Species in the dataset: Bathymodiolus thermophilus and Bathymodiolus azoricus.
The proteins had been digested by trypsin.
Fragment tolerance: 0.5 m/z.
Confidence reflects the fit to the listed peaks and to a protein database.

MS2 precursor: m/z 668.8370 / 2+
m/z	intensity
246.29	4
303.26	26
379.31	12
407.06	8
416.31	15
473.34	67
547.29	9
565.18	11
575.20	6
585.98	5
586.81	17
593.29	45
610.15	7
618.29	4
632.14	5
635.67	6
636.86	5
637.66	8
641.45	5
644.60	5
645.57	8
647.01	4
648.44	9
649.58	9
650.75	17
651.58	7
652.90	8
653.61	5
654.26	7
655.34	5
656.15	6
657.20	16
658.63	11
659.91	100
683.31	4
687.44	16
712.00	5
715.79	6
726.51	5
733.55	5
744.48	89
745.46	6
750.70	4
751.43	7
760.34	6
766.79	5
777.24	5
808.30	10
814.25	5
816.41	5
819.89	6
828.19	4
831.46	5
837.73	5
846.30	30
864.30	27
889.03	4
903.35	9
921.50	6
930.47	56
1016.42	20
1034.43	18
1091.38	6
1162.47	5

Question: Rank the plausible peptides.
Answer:
* AGDYWGTIGLGAR, probability 0.99

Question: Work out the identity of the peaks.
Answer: y2+ = 246.29; y3+ = 303.26; y4+ = 416.31; y5+ = 473.34; y7+ = 687.44; y8+ = 744.48; y9+ = 930.47; y10++ = 547.29; b4+ = 407.06; b5+ = 593.29; b7+ = 751.43; b8+ = 864.30; b9+ = 921.50; b10+ = 1034.43; b12+ = 1162.47; y8-H2O+ = 726.51; b5-H2O+ = 575.20; b9-H2O+ = 903.35; a4+ = 379.31; precursor-H2O++ = 659.91; y8+ 13C = 745.46